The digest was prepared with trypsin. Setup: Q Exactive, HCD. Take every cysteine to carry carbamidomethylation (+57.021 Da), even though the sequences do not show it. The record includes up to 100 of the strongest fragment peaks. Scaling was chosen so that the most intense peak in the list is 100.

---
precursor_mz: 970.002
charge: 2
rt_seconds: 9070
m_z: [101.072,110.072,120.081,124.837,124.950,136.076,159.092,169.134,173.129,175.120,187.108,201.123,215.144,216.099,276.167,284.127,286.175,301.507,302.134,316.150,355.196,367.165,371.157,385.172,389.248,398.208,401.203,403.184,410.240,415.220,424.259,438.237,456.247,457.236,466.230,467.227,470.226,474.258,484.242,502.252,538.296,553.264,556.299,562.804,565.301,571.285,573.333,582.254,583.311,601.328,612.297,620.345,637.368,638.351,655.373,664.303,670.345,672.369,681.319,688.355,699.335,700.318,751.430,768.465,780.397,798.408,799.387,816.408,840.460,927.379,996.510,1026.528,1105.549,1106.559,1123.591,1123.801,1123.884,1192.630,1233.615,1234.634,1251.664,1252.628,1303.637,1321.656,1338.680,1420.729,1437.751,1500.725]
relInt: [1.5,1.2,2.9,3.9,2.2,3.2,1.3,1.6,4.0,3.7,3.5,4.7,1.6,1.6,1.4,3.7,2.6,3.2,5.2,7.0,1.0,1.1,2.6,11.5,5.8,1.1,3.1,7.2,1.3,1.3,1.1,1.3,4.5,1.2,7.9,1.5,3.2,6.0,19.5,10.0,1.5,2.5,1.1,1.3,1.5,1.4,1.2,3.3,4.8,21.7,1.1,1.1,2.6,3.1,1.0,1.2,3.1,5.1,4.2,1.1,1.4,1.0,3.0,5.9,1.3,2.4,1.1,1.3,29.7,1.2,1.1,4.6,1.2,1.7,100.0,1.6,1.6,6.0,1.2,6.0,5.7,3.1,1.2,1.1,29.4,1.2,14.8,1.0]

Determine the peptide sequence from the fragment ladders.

At charge 2+, a precursor m/z of 970.002 gives a neutral mass of 1937.989 Da.

y fragments, read from the C-terminus, starting with one water and one proton (19.018):
y1 175.120: +156.102 = R
y2 276.167: +101.047 = T
y3 389.248: +113.081 = L/I
y ion 672.369: +283.121 = tentatively P + W, order unknown
y ion 840.460: +168.091 = tentatively A + P, order unknown
y ion 1026.528: +186.068 = W
y ion 1123.591: +97.063 = P
y ion 1251.664: +128.073 = Q
y ion 1437.751: +186.087 = tentatively W, or S + V, order unknown
MH+ - last y ion: 501.25 = a gap (residues unknown)

b-ion series, N-terminus onward, starting at 1.007 (a proton):
b2 201.123: +200.116 = tentatively L/I + S, or T + V, order unknown
b3 316.150: +115.027 = D
b4 403.184: +87.034 = S
b5 502.252: +99.068 = V
b6 601.328: +99.076 = V
b7 688.355: +87.027 = S
b8 816.408: +128.053 = Q
b ion 1338.680: +522.272 = a gap (residues unknown)

From b 1338.680, y 672.369 and the neutral mass: 71.05 = A
From b 1338.680, y 389.248 and the neutral mass: 212.08 = tentatively D + P, order unknown

These singly charged ions give only part of the sequence: [200.116 Da]DSVVSQPW[168.091 Da]A[212.08 Da]LTR. L stands for leucine or isoleucine, which have the same mass.

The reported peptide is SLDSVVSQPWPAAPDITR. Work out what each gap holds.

The gap of 200.116 is SL, calculated 200.116.
The gap of 168.091 is PA, calculated 168.090.
The gap of 212.08 is PD, calculated 212.080.
Calculated mass 1937.985 Da; observed 1937.989 Da.

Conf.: high, 99%
Fragment annotation: immonium Q 101.072, immonium W 159.092, a2 173.129, y1 175.120, int(SV) 187.108, b2 201.123, int(SQ) 216.099, y2 276.167, int(APD) 284.127, int(SVV) 286.175, int(DSV) 302.134, b3 316.150, b4-H2O 385.172, y3 389.248, int(DSVV) 401.203, b4 403.184, int(LDSV) 415.220, a5 474.258, b5-H2O 484.242, b5 502.252, int(PAAPDI) 565.301, b6-H2O 583.311, b6 601.328, b7-H2O 670.345, y6 672.369, b7 688.355, b8-H2O 798.408, b8-NH3 799.387, b8 816.408, y8 840.460, y9 1026.528, y10-NH3 1106.559, y10 1123.591, y11-NH3 1234.634, y11 1251.664, b13-NH3 1321.656, b13 1338.680, y13-NH3 1420.729, y13 1437.751